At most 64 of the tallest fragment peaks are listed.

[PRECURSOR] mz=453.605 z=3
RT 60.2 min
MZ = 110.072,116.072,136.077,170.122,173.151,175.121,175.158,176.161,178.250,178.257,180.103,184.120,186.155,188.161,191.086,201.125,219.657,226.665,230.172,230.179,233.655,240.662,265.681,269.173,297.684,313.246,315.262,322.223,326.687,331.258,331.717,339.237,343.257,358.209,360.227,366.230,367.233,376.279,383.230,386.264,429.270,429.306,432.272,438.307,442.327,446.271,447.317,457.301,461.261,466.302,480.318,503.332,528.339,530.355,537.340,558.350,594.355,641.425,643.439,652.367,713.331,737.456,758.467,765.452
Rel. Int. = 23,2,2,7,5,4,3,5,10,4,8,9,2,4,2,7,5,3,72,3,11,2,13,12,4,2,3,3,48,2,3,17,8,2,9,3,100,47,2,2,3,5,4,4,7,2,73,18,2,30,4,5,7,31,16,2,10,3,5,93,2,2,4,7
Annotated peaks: H immonium at 110.072 | b1++ at 184.120 | tag ion at 230.172 | b2++ at 233.655 | y3-CH4SO++ at 265.681 | b3++ at 269.173 | y3++ at 297.684 | b4++ at 326.687 | a1 at 339.237 | b1 at 367.233 | y1 at 376.279 | b5++ at 383.230 | y2-H2O at 429.306 | precursor-CH4SO+++ at 432.272 | a2 at 438.307 | y2 at 447.317 | b2 at 466.302 | y3-CH4SO at 530.355 | b3 at 537.340 | y3 at 594.355 | y4-CH4SO at 643.439 | b4 at 652.367 | a5 at 737.456 | y5-CH4SO at 758.467 | b5 at 765.452
Peptide: (tmt)-HVADLM(ox)AK(tmt)
Probability: 0.99
Explained intensity: 79%
From protein: Glycolate oxidase iron-sulfur subunit (Dhaf_4384, B8FVI7)
Residues: 403-410
Organism: Desulfitobacterium hafniense
Precursor neutral mass: 1357.793 Da
Termini: one end was not made by the enzyme
Order not fixed by the main ion series: none

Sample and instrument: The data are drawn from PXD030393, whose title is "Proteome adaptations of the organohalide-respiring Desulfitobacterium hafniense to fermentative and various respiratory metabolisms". Sample organism: Desulfitobacterium hafniense DCB-2. Conditions of this sample: strain: DCB-2; material: cells; extract: OFF-Gel peptide fraction; fraction: 09. Cleaved with trypsin. Fragment spectra were generated by HCD and measured on Orbitrap Fusion Lumos.